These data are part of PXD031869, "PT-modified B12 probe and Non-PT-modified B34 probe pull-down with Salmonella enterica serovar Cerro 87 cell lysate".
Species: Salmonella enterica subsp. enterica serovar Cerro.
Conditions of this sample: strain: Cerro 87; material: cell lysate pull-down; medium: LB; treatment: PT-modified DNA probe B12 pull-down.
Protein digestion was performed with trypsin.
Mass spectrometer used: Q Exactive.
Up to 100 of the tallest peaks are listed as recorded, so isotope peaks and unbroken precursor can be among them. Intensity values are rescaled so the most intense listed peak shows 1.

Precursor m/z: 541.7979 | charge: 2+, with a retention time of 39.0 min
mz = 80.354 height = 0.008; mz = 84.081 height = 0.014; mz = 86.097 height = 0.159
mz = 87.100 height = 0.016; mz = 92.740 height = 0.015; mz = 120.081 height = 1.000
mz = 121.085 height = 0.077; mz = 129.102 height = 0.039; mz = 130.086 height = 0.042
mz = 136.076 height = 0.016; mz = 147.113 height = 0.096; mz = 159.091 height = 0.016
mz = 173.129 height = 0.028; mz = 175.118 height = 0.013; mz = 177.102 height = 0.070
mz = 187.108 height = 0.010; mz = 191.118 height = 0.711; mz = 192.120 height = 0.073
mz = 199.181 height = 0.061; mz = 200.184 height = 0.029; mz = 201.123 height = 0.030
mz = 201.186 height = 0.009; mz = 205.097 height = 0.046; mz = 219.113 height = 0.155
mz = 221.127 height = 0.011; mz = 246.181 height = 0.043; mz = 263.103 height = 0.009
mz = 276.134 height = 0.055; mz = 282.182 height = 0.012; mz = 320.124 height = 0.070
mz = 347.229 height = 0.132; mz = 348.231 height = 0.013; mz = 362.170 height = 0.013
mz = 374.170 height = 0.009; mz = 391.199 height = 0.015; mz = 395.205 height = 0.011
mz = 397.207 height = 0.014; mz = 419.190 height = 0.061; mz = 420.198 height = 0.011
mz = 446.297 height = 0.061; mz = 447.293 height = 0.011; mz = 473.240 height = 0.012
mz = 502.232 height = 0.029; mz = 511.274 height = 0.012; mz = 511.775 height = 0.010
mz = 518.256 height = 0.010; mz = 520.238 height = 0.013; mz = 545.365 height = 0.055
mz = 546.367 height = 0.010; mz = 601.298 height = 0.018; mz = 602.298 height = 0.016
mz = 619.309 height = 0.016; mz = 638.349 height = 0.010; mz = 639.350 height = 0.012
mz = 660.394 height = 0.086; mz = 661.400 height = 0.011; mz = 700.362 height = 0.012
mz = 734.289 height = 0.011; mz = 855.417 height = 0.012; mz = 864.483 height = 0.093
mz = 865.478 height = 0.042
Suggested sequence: AFGFDVVTVK (confidence 0.99)
Molecular formula: C52H79N11O14 | Precursor mass error: +0.4 ppm | Matched intensity: 82% | Backbone bonds with an ion: 8 of 9 | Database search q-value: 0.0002 | Order not fixed by the main ion series: A1-F2
Peaks accounted for: imm K-NH3 = 84.081; imm F = 120.081; imm F isotope = 121.085; y1-H2O+ = 129.102; y1-NH3+ = 130.086; y1+ = 147.113; internal VT-CO = 173.129; internal FG-CO = 177.102; a2+ = 191.118; a2+ isotope = 192.120; internal VT = 201.123; internal FG = 205.097; b2+ = 219.113; y2+ = 246.181; internal FD = 263.103; b3+ = 276.134; internal GFD = 320.124; y3+ = 347.229; y3+ isotope = 348.231; internal FDV = 362.170; internal GFDV = 419.190; y4+ = 446.297; y5+ = 545.365; y5+ isotope = 546.367; y6+ = 660.394; y6+ isotope = 661.400; y8+ = 864.483